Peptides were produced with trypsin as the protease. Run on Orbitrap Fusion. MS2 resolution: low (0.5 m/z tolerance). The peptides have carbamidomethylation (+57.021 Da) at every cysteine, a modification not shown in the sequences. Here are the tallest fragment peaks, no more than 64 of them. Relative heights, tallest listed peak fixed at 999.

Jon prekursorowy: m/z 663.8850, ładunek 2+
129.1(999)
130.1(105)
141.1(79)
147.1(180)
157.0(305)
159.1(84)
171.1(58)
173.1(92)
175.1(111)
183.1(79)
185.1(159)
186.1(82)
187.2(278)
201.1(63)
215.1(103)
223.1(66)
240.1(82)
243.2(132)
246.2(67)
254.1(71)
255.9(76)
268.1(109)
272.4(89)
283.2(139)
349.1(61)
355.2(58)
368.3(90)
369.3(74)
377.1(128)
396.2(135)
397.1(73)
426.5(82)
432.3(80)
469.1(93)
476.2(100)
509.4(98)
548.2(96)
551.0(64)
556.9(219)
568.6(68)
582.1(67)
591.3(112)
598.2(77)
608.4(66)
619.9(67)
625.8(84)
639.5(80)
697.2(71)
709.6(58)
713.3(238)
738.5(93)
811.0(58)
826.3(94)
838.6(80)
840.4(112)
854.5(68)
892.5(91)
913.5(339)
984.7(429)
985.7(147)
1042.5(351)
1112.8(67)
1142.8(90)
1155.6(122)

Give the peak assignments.
129.1 [y1-H2O]; 147.1 [y1]; 187.2 [a2]; 215.1 [b2]; 377.1 [y3]; 426.5 [b8^2+]; 476.2 [y4]; 556.9 [y10^2+]; 608.4 [b6-NH3]; 738.5 [b7]; 984.7 [y9]; 985.7 [y9 isotope]; 1112.8 [y10]

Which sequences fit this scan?
DVKPANILVTEK
ID confidence: high, 98%

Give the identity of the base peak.
The signal at m/z 129.1 corresponds to y1-H2O, namely the last residue (K), charge 1+ after loss of water.